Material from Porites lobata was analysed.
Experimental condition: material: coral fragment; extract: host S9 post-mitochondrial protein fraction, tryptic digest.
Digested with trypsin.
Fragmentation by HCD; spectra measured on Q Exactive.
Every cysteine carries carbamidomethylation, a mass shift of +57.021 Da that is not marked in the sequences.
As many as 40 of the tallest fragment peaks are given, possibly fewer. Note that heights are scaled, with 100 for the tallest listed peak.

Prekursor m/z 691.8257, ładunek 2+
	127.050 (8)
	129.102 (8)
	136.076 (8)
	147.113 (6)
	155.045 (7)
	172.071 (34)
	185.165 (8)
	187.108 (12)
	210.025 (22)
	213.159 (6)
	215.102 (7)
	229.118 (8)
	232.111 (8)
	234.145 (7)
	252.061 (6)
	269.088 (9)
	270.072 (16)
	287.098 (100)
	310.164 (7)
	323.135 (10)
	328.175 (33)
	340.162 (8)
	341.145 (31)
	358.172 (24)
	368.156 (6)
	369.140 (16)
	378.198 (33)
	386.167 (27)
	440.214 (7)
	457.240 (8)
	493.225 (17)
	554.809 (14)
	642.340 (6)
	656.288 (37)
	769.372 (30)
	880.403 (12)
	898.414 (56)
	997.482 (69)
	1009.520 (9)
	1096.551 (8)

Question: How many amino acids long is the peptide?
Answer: Length: 13 residues.

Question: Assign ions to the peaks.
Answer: 287.10 is b_3 | 997.48 is y_9 | 898.41 is y_8 | 656.29 is y_6 | 172.07 is b_2 | 378.20 is y_4 | 769.37 is y_7 | 386.17 is b_4 | 358.17 is a_4 | 493.23 is y_5 | 369.14 is b_4-NH3 | 270.07 is b_3-NH3 | 187.11 is internal-DV-CO | 880.40 is y_8-H2O | 269.09 is b_3-H2O | 1096.55 is y_10 | 129.10 is y_1-H2O | 229.12 is internal-VE | 136.08 is imm. Y | 215.10 is internal-DV | 234.15 is y_2 | 155.05 is b_2-NH3 | 147.11 is y_1 | 368.16 is b_4-H2O

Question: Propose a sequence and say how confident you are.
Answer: GNDVVEIYDGSSK
How sure: very high, 99%